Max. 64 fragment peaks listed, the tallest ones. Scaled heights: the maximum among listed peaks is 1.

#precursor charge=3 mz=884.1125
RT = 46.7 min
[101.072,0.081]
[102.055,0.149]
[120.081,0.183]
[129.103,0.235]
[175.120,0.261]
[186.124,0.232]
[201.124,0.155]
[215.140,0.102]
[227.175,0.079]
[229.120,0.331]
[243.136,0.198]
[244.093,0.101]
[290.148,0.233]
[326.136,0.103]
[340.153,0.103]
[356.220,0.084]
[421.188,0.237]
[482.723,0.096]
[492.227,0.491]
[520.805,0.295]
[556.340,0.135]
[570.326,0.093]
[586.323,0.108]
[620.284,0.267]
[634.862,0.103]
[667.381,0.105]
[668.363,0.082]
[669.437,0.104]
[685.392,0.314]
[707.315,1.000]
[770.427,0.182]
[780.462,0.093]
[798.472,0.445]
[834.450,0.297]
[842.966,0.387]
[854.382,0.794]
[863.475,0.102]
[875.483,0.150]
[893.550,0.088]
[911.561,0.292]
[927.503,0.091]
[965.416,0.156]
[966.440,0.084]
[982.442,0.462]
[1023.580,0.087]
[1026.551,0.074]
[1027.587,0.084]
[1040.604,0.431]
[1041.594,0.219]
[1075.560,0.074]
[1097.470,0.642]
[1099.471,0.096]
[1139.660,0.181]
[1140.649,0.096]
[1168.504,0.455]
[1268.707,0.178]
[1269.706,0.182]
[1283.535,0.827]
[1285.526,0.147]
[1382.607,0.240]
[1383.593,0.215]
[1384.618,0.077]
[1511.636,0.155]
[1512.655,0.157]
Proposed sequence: IEKNTVLLEVEVDADQFSQAMDR
Est. probability: 0.99
Formula: C113H184N30O41S
Calculated mass: 2649.2956 Da
Matched intensity: 75%
Cleavages seen: 19 of 22
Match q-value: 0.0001
Protein: Trigger factor (tig, A0A1M6IYP4)
Position in protein: 8-30
Residues whose order the peaks leave open: I1-E2, K3-T5
Matched peaks:
y1: 175.120
y2: 290.148
y3: 421.188
y4: 492.227
y5: 620.284
y6: 707.315
y7: 854.382
y8: 982.442
y9: 1097.470
y10: 1168.504
y11: 1283.535
y12: 1382.607
y13: 1511.636
b2: 243.136
b5: 586.323
b6: 685.392
b7: 798.472
b8: 911.561
b9: 1040.604
b9^2: 520.805
b10: 1139.660
b11: 1268.707
b11^2: 634.862
y8-17: 965.416
y8-18^2: 482.723
b6-18: 667.381
b6-17: 668.363
b7-18: 780.462
b8-18: 893.550
b9-17: 1023.580
a2: 215.140
int TV: 201.124
int LL: 227.175
int EV: 229.120
int DQ: 244.093
int LLE: 356.220
Imm-Q: 101.072
Imm-E: 102.055
Imm-F: 120.081
b11 13C: 1269.706

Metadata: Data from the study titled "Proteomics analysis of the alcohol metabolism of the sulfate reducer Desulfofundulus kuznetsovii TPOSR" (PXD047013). The sample comes from Desulfofundulus sp. TPOSR. Digestion protease: trypsin. Instrument = Orbitrap Exploris 480; fragmentation = HCD.